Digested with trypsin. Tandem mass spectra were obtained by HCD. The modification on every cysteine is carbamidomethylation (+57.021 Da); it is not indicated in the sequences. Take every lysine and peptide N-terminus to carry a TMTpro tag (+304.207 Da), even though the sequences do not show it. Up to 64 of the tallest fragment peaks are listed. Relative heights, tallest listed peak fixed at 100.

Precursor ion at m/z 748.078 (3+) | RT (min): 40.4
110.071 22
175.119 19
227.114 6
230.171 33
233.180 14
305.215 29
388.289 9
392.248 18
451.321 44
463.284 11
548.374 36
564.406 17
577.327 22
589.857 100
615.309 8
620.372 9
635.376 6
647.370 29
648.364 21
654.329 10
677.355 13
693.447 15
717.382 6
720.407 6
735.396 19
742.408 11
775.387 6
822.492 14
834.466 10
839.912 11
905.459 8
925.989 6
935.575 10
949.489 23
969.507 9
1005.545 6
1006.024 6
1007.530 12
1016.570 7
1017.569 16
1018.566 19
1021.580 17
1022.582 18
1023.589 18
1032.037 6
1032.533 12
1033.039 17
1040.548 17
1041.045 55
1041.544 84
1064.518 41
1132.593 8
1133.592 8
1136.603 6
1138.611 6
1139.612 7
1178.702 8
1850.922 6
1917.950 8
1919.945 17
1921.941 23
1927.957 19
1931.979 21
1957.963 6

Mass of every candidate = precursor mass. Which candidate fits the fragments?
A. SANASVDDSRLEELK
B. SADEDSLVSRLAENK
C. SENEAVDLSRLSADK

Option A, SANASVDDSRLEELK.

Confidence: 99%
Ion assignments:
305.215,tag ion
392.248,b1+
451.321,y1+
463.284,b2+
564.406,y2+
577.327,b3+
589.857,y7++
620.372,a4+
647.370,y8++
648.364,b4+
654.329,b10++
693.447,y3+
717.382,b5-H2O+
735.396,b5+
742.408,prec-NH3+++
775.387,b12++
822.492,y4+
834.466,b6+
839.912,b13++
925.989,y14++
935.575,y5+
949.489,b7+
1064.518,b8+
1178.702,y7+